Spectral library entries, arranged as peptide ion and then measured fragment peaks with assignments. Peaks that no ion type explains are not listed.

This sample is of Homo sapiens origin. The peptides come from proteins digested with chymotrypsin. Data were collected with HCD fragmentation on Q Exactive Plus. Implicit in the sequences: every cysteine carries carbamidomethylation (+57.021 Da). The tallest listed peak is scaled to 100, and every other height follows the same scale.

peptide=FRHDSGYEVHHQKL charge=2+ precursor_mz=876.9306
110.071|28 imm. H
260.196|6 y(2)
266.125|15 internal-HQ
287.151|15 b(2)-NH3
304.176|25 b(2)
370.247|9 y(3)-H2O
371.228|11 y(3)-NH3
388.257|9 y(3)
394.218|7 internal-HQK
441.237|24 b(3)
525.313|33 y(4)
556.262|100 b(4)
662.372|15 y(5)
683.306|15 b(11)²⁺
747.336|42 b(12)²⁺
761.433|8 y(6)
802.872|6 b(13)-NH3²⁺
803.384|8 y(13)²⁺
811.386|24 b(13)²⁺
867.924|10 p-H2O²⁺
868.424|26 p-NH3²⁺
992.417|17 b(8)
1091.492|14 b(9)
1197.593|31 y(10)
1200.549|7 a(10)
1228.547|34 b(10)
1312.621|11 y(11)
1313.625|12 y(11) M+1
1365.604|8 b(11)
1366.609|12 b(11) M+1
Match probability: 99%

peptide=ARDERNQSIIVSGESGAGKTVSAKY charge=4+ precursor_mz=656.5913
102.055|20 imm. E
136.075|30 imm. Y
173.128|20 internal-SI-CO
182.081|38 y(1)
186.123|22 internal-GK
200.139|23 internal-AK
201.124|10 internal-SI
287.170|9 internal-GKT
310.175|33 y(2)
343.171|23 b(3)
468.246|12 y(4)
491.269|10 y(10)²⁺
534.788|19 y(11)²⁺
535.770|27 b(9)²⁺
592.312|57 b(10)²⁺
641.846|73 b(11)²⁺
652.088|25 p-H2O⁴⁺
652.337|47 p-NH3⁴⁺
652.586|39 p-NH3⁴⁺ M+1
668.360|22 y(6)
676.355|11 b(12)-H2O²⁺
685.362|37 b(12)²⁺
686.353|22 b(20)³⁺
705.360|9 b(13)-NH3²⁺
719.370|12 b(21)³⁺
748.382|11 b(22)³⁺
772.063|24 b(23)³⁺
778.393|100 b(14)²⁺
814.759|26 b(24)³⁺
821.907|20 b(15)²⁺
850.420|47 b(16)²⁺
853.478|18 y(8)
885.939|42 b(17)²⁺
914.450|44 b(18)²⁺
978.499|12 b(19)²⁺
981.532|11 y(10)
Match probability: 99%

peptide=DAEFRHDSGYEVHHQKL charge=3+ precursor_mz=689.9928
102.055|14 imm. E
110.071|100 imm. H
136.076|19 imm. Y
159.076|86 a(2)
187.071|60 b(2)
260.196|60 y(2)
266.124|36 internal-HQ
275.124|20 internal-HH
316.114|21 b(3)
331.689|15 y(5)²⁺
370.245|21 y(3)-H2O
371.229|24 y(3)-NH3
378.675|18 b(6)²⁺
388.255|17 y(3)
394.219|17 internal-HQK
436.188|54 b(7)²⁺
479.704|23 b(8)²⁺
508.215|20 b(9)²⁺
525.314|55 y(4)
556.262|23 internal-FRHD
584.952|13 y(14)³⁺
589.746|19 b(10)²⁺
599.303|33 y(10)²⁺
619.284|25 b(5)
651.650|29 y(16)³⁺
654.267|63 b(11)²⁺
662.374|40 y(5)
683.989|42 p-H2O³⁺
684.320|64 p-NH3³⁺
703.801|27 b(12)²⁺
756.342|44 b(6)
761.440|21 y(6)
772.330|42 b(13)²⁺
840.860|28 b(14)²⁺
871.368|43 b(7)
876.928|20 y(14)²⁺
890.485|21 y(7)
904.889|36 b(15)²⁺
941.450|20 y(15)²⁺
1197.601|28 y(10)
1307.528|18 b(11)
1406.599|21 b(12)
Match probability: 99%

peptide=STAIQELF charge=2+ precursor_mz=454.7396
101.071|5 imm. Q
102.055|6 imm. E
120.081|100 imm. F
157.133|5 internal-AI-CO
161.092|5 a(2)
166.086|76 y(1)
171.076|7 b(2)-H2O
185.128|5 internal-AI
189.087|6 b(2)
215.139|6 internal-EL-CO
240.099|2 internal-QE-H2O
242.113|16 b(3)-H2O
242.150|6 internal-IQ
243.134|3 internal-EL
258.109|14 internal-QE
260.123|16 b(3)
279.169|4 y(2)
313.187|5 internal-AIQ
345.212|5 a(4)
371.194|8 internal-IQE
373.208|8 b(4)
442.229|7 internal-AIQE
501.265|3 b(5)
612.296|5 b(6)-H2O
630.307|7 b(6)
Match probability: 99%

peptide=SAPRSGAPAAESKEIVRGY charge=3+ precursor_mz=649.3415
102.055|17 imm. E
131.081|13 a(2)
159.076|10 b(2)
169.097|7 internal-AP
201.087|5 internal-AE
216.134|27 internal-SK
240.134|7 internal-APA
362.690|17 b(8)²⁺
369.177|5 internal-PAAE
395.203|9 y(3)
398.207|19 b(9)²⁺
432.750|13 y(7)²⁺
433.727|14 b(10)²⁺
476.266|31 y(8)²⁺
494.271|20 y(4)
540.786|10 y(9)²⁺
576.304|14 y(10)²⁺
599.324|6 a(7)
607.356|40 y(5)
627.320|41 b(7)
643.336|27 p-H2O³⁺
660.355|7 y(12)²⁺
661.329|7 b(14)-H2O²⁺
670.333|15 b(14)²⁺
736.398|100 y(6)
767.408|7 b(16)-H2O²⁺
795.409|33 b(9)
864.492|25 y(7)
866.445|35 b(10)
894.473|8 y(17)²⁺
951.523|35 y(8)
967.490|11 a(11)
995.489|48 b(11)
1054.533|8 a(12)
1080.572|15 y(9)
1082.525|22 b(12)
1151.604|11 y(10)
Match probability: 99%